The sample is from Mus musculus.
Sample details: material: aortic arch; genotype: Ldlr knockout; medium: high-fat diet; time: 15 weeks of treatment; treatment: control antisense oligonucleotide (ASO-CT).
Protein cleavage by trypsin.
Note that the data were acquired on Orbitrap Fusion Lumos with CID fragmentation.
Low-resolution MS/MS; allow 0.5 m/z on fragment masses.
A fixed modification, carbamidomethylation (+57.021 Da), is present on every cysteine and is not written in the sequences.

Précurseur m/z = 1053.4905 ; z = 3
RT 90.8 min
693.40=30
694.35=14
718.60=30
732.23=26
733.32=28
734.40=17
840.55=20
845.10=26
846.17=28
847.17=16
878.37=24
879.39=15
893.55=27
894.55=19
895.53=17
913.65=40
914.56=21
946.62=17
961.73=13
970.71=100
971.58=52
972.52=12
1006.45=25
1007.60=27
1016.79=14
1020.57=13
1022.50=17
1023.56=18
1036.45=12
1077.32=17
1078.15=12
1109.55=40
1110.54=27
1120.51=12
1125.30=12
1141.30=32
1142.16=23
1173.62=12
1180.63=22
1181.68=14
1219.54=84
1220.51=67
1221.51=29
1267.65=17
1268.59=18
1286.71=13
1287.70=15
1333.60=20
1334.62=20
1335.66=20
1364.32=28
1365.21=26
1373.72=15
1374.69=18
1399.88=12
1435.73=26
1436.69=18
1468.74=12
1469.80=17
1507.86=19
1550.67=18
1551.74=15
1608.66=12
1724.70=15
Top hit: DVFQCEVQNVNFQDPASASESINFWVK
Match confidence: 99%
Mods: only the fixed ones; Calculated mass: 3157.4451 Da; Error: +1.4 ppm; Explained intensity: 57%; Bonds covered: 14 of 26; Protein match: Glia-derived nexin (Serpine2, Q07235); Organism: Mus musculus; Order taken from the database: D1-V7, F12-Q13, P15-A16, S21-I22, N23-F24, W25-K27
Assignments:
693.40=30 [y5]
694.35=14 [y5 isotope]
718.60=30 [y13++]
732.23=26 [n/a]
733.32=28 [n/a]
734.40=17 [n/a]
840.55=20 [n/a]
845.10=26 [n/a]
846.17=28 [n/a]
847.17=16 [n/a]
878.37=24 [b7]
879.39=15 [b7 isotope]
893.55=27 [y7]
894.55=19 [y7 isotope]
895.53=17 [n/a]
913.65=40 [y16++]
914.56=21 [n/a]
946.62=17 [b16++]
961.73=13 [n/a]
970.71=100 [y17++]
971.58=52 [n/a]
972.52=12 [n/a]
1006.45=25 [b8]
1007.60=27 [n/a]
1016.79=14 [n/a]
1020.57=13 [n/a]
1022.50=17 [y8]
1023.56=18 [n/a]
1036.45=12 [n/a]
1077.32=17 [y19++]
1078.15=12 [n/a]
1109.55=40 [y9]
1110.54=27 [y9 isotope]
1120.51=12 [b9]
1125.30=12 [n/a]
1141.30=32 [y20++]
1142.16=23 [n/a]
1173.62=12 [n/a]
1180.63=22 [y10]
1181.68=14 [y10 isotope]
1219.54=84 [b10]
1220.51=67 [b10 isotope]
1221.51=29 [n/a]
1267.65=17 [y11]
1268.59=18 [n/a]
1286.71=13 [n/a]
1287.70=15 [n/a]
1333.60=20 [b11]
1334.62=20 [b11 isotope]
1335.66=20 [n/a]
1364.32=28 [b24++]
1365.21=26 [n/a]
1373.72=15 [n/a]
1374.69=18 [n/a]
1399.88=12 [n/a]
1435.73=26 [y13]
1436.69=18 [y13 isotope]
1468.74=12 [n/a]
1469.80=17 [n/a]
1507.86=19 [n/a]
1550.67=18 [y14]
1551.74=15 [y14 isotope]
1608.66=12 [b13]
1724.70=15 [n/a]